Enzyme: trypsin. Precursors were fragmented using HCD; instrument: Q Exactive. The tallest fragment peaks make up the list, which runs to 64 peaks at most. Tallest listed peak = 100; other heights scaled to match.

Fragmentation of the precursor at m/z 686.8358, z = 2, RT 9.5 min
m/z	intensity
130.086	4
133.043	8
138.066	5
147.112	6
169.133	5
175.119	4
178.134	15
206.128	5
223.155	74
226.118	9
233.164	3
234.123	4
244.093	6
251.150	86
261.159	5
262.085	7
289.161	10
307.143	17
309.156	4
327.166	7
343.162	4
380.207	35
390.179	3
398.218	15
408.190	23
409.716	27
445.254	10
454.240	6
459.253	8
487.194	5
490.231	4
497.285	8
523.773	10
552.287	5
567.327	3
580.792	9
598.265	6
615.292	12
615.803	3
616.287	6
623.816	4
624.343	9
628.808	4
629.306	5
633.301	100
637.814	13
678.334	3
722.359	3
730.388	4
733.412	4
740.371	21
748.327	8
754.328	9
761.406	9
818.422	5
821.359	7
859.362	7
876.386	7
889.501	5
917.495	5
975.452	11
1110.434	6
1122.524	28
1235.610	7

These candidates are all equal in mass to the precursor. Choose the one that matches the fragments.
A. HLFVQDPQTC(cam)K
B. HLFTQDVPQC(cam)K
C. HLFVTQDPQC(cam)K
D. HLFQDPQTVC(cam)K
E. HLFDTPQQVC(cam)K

The answer is A. Matched b and y ions by option: 13 for A, 7 for B, 9 for C, 7 for D and 7 for E.

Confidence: almost certain
Annotation:
130.086 → y1-17
133.043 → imm C(cam)
147.112 → y1
223.155 → a2
226.118 → PQ internal
233.164 → LF-28 internal
244.093 → QD internal
251.150 → b2
261.159 → LF internal
262.085 → TC(cam) internal
307.143 → y2
309.156 → PQT-18 internal
327.166 → PQT internal
343.162 → VQD internal
380.207 → b3-18
390.179 → y3-18
398.218 → b3
408.190 → y3
487.194 → PQTC(cam) internal
490.231 → FVQD internal
497.285 → b4
615.292 → y5-18
633.301 → y5
722.359 → b6-18
740.371 → b6
748.327 → y6
859.362 → y7-17
876.386 → y7
975.452 → y8
1122.524 → y9
1235.610 → y10